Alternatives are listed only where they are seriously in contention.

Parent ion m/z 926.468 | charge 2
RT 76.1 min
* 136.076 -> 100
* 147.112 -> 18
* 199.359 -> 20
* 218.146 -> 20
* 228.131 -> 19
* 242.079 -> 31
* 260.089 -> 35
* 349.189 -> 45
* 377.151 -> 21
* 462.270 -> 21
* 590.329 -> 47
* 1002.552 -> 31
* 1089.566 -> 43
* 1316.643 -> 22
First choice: DGSYLNLSGNQIGAIMAK
Confidence: 0.90
Calculated monoisotopic mass: 1850.9196 Da; Share of listed intensity explained: 87%; Bond coverage: 8 of 17; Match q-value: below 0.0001; Observed mass: 1850.921 Da; Order not fixed by the main ion series: D1-S3, Y4-L7, G9-I12, G13-A14
Assignments:
- immonium Y, 136.076
- y6, 590.329
- y3, 349.189
- y11, 1089.566
- b3, 260.089
- y10, 1002.552
- b3-18, 242.079
- y4, 462.270
- y2, 218.146
- internal LN, 228.131
- y1, 147.112

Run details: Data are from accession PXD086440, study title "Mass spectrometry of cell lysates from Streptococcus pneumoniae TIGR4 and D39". The study's record names Streptococcus pneumoniae TIGR4 and Streptococcus pneumoniae D39. Recorded for this sample: strain: TIGR4; genotype: wild type; material: cell lysate; extract: size-exclusion fractions 4-5, >10 kDa, SDS-PAGE band. The sample was digested using trypsin. The data come from Q Exactive HF.